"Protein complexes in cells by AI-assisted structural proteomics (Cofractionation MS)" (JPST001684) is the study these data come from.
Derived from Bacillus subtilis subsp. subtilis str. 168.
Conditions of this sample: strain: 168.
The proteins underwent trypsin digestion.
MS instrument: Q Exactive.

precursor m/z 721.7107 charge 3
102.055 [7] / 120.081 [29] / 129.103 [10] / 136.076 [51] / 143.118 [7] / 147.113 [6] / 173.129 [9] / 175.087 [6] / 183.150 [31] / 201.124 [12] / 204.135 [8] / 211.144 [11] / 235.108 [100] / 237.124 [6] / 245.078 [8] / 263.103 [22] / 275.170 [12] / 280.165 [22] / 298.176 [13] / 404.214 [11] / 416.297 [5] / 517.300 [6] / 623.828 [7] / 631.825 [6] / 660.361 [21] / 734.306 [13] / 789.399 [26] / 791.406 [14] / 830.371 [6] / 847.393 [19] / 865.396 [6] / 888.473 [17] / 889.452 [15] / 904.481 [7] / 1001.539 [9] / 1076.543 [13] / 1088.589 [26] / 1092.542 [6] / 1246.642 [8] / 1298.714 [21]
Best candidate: YGNTSAASIPISLVEE[+14.0157]LEAGK (85%)
Mods: methylation on E16
Molecular formula: C95H155N23O34
Mass error: -0.2 ppm
Intensity explained: 48%
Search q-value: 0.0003
Protein match: Beta-ketoacyl-[acyl-carrier-protein] synthase III 1 (fabHA, O34746)
Residues: 265-285
Species: Bacillus subtilis
Measured neutral mass: 2162.110 Da
Residues the ladder does not order: Y1-I9, P10-I11
What each peak is: {"imm. Y": 136.076, "y10": 1088.589, "y7": 789.399, "internal SIP-H2O": 280.165, "y12": 1298.714, "y6": 660.361, "b9-H2O": 847.393, "y8": 888.473, "internal SIP": 298.176, "b8-H2O": 734.306, "y3": 275.170, "y4": 404.214, "y1-H2O": 129.103, "y9": 1001.539, "y2": 204.135, "imm. E": 102.055, "b9": 865.396, "y5": 517.300, "y1": 147.113}